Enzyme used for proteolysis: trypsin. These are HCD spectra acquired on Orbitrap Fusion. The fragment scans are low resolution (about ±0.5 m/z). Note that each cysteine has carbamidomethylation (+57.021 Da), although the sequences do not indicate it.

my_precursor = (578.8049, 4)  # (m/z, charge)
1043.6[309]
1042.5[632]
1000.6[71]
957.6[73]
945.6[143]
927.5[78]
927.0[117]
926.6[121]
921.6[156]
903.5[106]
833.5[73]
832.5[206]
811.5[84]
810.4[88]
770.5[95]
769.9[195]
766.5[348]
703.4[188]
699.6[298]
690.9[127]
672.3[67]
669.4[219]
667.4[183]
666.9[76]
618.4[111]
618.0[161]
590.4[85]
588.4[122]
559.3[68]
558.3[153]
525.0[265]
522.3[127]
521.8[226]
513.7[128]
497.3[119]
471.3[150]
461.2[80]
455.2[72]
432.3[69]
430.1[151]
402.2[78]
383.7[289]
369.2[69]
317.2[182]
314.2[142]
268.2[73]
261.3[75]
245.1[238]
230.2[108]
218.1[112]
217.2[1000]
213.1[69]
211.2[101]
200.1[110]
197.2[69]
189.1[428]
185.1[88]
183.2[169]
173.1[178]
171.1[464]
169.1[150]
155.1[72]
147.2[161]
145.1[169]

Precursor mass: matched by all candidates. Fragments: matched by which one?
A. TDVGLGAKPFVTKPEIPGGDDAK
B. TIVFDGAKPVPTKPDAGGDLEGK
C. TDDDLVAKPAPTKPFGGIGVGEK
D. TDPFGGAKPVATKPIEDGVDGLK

The answer is D, TDPFGGAKPVATKPIEDGVDGLK. Looking at matched b and y ions, we get 7 for A, 10 for B, 7 for C and 19 for D.

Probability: 99%
What each peak is:
mz,ion
147.2,y1
317.2,y3
432.3,y4
588.4,y6
703.4,y7
832.5,y8
945.6,y9
1042.5,y10
769.9,y15^2
926.6,y19^2
699.6,y21^3
217.2,b2
314.2,b3
461.2,b4
189.1,a2
833.5,y8 iso1
1043.6,y10 iso1